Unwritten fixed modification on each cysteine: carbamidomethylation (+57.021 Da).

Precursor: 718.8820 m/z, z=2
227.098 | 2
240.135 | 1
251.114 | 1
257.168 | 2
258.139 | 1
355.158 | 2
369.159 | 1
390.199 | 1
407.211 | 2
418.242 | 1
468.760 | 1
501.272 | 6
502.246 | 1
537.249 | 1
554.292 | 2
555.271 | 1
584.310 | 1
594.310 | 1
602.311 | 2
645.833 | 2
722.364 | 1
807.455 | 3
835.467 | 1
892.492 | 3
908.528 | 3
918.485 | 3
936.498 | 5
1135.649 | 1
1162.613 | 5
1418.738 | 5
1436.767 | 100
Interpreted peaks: 251.114 is b2+, 258.139 is y2-NH3+, 355.158 is PEQ internal, 390.199 is b3-NH3+, 407.211 is b3+, 418.242 is b7++, 468.760 is b8++, 501.272 is y4+, 537.249 is b4-NH3+, 554.292 is b4+, 584.310 is y5-H2O+, 602.311 is y5+, 645.833 is b11++, 722.364 is b6+, 807.455 is a7+, 835.467 is b7+, 918.485 is b8-H2O+, 936.498 is b8+, 1162.613 is b10+, 1436.767 is parent+
Suggested sequence: [Acetyl]-AHRFPALTPEQK, probability 99%
Modifications: acetylation on the N-terminus; Formula: C65H101N19O18; Precursor mass error: -5.4 ppm; Intensity explained: 86%; Measured neutral mass: 1435.749 Da

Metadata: Proteins were cut into peptides with trypsin.